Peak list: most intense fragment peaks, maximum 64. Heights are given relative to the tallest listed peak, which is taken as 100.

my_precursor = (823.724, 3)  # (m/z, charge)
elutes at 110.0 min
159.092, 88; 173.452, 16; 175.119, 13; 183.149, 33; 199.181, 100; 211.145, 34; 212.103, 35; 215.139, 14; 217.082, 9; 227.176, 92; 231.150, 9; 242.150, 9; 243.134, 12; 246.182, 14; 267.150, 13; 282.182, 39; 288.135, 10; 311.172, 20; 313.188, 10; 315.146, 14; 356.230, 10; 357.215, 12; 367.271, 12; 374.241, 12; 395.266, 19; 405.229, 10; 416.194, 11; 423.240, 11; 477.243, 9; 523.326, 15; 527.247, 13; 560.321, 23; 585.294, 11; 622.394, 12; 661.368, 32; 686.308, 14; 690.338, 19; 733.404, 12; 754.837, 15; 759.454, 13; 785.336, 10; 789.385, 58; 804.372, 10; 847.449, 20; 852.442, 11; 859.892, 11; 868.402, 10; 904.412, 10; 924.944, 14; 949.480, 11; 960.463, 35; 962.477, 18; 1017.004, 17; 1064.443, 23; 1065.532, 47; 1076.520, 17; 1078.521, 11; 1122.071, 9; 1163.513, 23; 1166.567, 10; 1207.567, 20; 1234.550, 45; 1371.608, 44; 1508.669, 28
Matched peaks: 159.092 = imm. W | 246.182 = y2+ | 311.172 = PNV internal | 356.230 = y3-H2O+ | 357.215 = y3-NH3+ | 374.241 = y3+ | 405.229 = b3-H2O+ | 416.194 = TWQ internal | 423.240 = b3+ | 527.247 = PNVTD internal | 560.321 = y4+ | 661.368 = y5+ | 733.404 = b6+ | 847.449 = y6+ | 949.480 = b8+ | 962.477 = y7+ | 1076.520 = y8+ | 1078.521 = b9+ | 1207.567 = b10+
Top hit: KFFPNVTDEEWNDWTWQVK - 0.99
Monoisotopic mass: 2468.1437 Da | Bonds covered: 12 of 18 | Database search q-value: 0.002 | Source protein: L-lysine 2,3-aminomutase (kamA, Q8RHX4) | Taxon: Fusobacterium nucleatum | Neutral mass: 2468.150 Da | Stretches of unproven order: K1-F3, P4-V6, T7-D8, V18-K19

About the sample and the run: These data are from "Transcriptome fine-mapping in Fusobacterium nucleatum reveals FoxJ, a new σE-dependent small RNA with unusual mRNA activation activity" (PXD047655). The biological material was derived from Fusobacterium nucleatum subsp. nucleatum ATCC 23726. Protease used: trypsin. Acquired on Orbitrap Fusion with HCD.